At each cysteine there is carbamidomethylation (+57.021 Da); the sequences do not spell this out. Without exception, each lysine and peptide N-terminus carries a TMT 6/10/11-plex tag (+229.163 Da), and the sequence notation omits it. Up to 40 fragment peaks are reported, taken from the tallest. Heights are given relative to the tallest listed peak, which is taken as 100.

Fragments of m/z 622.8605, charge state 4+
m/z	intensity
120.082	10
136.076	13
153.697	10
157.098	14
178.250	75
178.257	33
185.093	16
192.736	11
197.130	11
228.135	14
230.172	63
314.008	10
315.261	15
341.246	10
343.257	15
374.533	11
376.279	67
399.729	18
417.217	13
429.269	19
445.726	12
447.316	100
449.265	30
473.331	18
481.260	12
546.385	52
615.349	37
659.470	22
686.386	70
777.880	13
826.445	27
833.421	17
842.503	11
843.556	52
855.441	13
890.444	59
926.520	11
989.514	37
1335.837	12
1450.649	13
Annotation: {"y(1) +K": 376.28, "y(2) +A": 447.32, "y(3) +V": 546.39, "y(4) +L": 659.47, "y(6) +PS": 843.56, "b(2) +QA": 429.27, "b(3) +W": 615.35, "b(4) +A": 686.39, "b(5) +M(ox)": 833.42, "b(6) +G": 890.44, "b(7) +V": 989.51, "b(6)-CH4SO": 826.45, "int. GV": 157.10, "int. PS": 185.09, "int. IGG": 228.14, "int. M(ox)GVI": 417.22, "whole tag": 230.17}
Best candidate: QAWAM(ox)GVIGGITTNPSLVAK
Conf.: very high, 99%
PTMs: oxidation on M5; Error: +8.2 ppm; Explained intensity: 64%; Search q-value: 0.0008; Observed mass: 2487.413 Da; Order taken from the database: Q1-A2, I8-N14, P15-S16

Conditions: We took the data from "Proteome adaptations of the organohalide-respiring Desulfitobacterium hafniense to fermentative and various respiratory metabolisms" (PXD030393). Organism(s): Desulfitobacterium hafniense DCB-2. Enzyme used for proteolysis: trypsin. Instrument: Orbitrap Fusion Lumos; fragmentation: HCD.